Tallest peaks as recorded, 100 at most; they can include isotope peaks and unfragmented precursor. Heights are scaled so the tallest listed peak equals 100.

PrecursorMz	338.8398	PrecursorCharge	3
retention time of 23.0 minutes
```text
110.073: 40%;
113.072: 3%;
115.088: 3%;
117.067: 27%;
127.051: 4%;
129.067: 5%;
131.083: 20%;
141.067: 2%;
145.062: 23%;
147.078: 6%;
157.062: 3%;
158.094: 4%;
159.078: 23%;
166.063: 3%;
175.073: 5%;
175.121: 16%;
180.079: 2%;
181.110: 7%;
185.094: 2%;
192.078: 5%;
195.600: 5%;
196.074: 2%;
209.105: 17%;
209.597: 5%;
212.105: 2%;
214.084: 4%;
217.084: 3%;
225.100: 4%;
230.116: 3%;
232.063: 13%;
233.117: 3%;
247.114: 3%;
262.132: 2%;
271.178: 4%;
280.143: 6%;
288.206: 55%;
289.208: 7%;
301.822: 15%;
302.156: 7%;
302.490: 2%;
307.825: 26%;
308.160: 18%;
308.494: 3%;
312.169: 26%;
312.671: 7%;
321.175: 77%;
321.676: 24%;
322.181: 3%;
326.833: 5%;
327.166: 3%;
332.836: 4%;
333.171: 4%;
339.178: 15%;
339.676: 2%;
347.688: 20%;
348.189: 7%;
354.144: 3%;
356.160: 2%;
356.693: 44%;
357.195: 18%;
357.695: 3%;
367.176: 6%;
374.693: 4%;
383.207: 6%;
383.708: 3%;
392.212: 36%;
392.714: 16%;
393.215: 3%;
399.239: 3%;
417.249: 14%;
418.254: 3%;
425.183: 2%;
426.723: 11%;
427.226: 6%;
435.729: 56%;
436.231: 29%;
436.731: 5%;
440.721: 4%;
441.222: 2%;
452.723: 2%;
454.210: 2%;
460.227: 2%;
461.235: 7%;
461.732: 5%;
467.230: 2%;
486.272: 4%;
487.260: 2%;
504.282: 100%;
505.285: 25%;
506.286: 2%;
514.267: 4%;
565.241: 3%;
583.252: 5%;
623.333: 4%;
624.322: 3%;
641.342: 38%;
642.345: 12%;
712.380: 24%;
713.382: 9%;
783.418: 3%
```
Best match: GSSAAHSEIR
Posterior probability: 0.99
PTMs: none; Molecular formula: C40H67N15O16; Matched intensity: 83%; Bonds covered: 8 of 9; Protein's organism: Homo sapiens; Measured neutral mass: 1013.498 Da
Matched peaks:
m/z 110.07: imm. H
m/z 117.07: a(2)
m/z 127.05: b(2)-H2O
m/z 131.08: int. SA-CO
m/z 141.07: int. SA-H2O
m/z 145.06: b(2)
m/z 147.08: int. SS-CO
m/z 157.06: int. SS-H2O
m/z 158.09: y(1)-NH3
m/z 159.08: int. SA
m/z 175.07: int. SS
m/z 175.12: y(1)
m/z 181.11: int. AH-CO
m/z 209.11: int. AH
m/z 212.11: int. SAA-H2O
m/z 214.08: b(3)-H2O
m/z 217.08: int. SE
m/z 225.10: int. HS
m/z 230.12: int. SAA
m/z 247.11: b(6)-H2O²⁺
m/z 271.18: y(2)-NH3
m/z 280.14: int. AAH
m/z 288.21: y(2)
m/z 289.21: y(2) M+1
m/z 312.17: y(5)-H2O²⁺
m/z 312.67: y(5)-H2O²⁺ M+1
m/z 321.18: y(5)²⁺
m/z 321.68: y(5)²⁺ M+1
m/z 322.18: y(5)²⁺ M+2
m/z 332.84: p-H2O³⁺
m/z 333.17: p-H2O³⁺ M+1
m/z 347.69: y(6)-H2O²⁺
m/z 348.19: y(6)-H2O²⁺ M+1
m/z 354.14: int. HSE
m/z 356.16: b(5)-H2O
m/z 356.69: y(6)²⁺
m/z 357.20: y(6)²⁺ M+1
m/z 357.70: y(6)²⁺ M+2
m/z 367.18: int. SAAH
m/z 383.21: y(7)-H2O²⁺
m/z 383.71: y(7)-H2O²⁺ M+1
m/z 392.21: y(7)²⁺
m/z 392.71: y(7)²⁺ M+1
m/z 393.22: y(7)²⁺ M+2
m/z 399.24: y(3)-H2O
m/z 417.25: y(3)
m/z 418.25: y(3) M+1
m/z 425.18: int. AHSE
m/z 426.72: y(8)-H2O²⁺
m/z 427.23: y(8)-H2O²⁺ M+1
m/z 435.73: y(8)²⁺
m/z 436.23: y(8)²⁺ M+1
m/z 436.73: y(8)²⁺ M+2
m/z 467.23: int. HSEI
m/z 486.27: y(4)-H2O
m/z 487.26: y(4)-NH3
m/z 504.28: y(4)
m/z 505.29: y(4) M+1
m/z 506.29: y(4) M+2
m/z 623.33: y(5)-H2O
m/z 641.34: y(5)
m/z 642.35: y(5) M+1
m/z 712.38: y(6)
m/z 713.38: y(6) M+1
m/z 783.42: y(7)

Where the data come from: The sample was sourced from Homo sapiens. MS2 fragmentation method: HCD.